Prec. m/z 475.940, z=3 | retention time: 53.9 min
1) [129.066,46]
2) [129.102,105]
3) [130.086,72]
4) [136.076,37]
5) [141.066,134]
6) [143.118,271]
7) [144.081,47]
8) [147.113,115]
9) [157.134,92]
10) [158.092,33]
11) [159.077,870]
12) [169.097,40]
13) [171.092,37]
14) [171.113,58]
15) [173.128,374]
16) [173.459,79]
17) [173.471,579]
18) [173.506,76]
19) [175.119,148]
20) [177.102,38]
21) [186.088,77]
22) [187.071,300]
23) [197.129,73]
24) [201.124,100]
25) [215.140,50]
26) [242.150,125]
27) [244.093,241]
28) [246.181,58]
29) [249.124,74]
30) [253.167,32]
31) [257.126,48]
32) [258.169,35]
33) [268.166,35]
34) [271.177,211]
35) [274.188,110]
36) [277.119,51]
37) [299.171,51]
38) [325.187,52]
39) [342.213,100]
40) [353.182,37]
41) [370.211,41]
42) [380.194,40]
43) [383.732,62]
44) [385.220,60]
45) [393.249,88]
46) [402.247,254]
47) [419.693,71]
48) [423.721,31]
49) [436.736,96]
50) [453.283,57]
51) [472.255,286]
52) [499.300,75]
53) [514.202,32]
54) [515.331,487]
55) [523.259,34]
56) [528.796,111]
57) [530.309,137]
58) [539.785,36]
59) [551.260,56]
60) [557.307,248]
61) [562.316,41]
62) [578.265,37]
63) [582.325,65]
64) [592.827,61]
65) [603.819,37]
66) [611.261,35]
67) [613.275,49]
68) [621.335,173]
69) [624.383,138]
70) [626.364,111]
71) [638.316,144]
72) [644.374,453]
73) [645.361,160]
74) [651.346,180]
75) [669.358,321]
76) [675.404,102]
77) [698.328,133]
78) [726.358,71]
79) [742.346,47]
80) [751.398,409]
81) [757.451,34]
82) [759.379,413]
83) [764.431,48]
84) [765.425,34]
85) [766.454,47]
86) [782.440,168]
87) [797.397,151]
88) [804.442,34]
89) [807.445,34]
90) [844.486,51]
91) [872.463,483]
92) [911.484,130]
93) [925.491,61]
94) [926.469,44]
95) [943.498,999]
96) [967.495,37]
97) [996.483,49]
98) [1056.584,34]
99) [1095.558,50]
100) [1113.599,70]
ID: KPNIESLELQVR [99%]
Calculated monoisotopic mass: 1424.7987 Da
Bonds covered: 8 of 11
Precursor neutral mass: 1424.798 Da
Fragment matches:
158.092,y1-NH3
175.119,y1
258.169,y4++
274.188,y2
325.187,int PNI
385.220,y3-NH3
402.247,y3
453.283,b4
515.331,y4
582.325,b5
626.364,y5-H2O
644.374,y5
651.346,b6-H2O
669.358,b6
757.451,y6
764.431,b7-H2O
782.440,b7
844.486,y7
911.484,b8

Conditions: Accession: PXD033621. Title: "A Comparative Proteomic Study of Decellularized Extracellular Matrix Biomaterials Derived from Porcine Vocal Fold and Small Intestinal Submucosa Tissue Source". Source organism: Sus scrofa. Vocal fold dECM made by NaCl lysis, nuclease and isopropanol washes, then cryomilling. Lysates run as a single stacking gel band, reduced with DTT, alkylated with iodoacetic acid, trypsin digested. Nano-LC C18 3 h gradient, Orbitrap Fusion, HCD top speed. Sample details: material: vocal fold; treatment: decellularized. Proteolysis was carried out with trypsin. The data come from Orbitrap Fusion.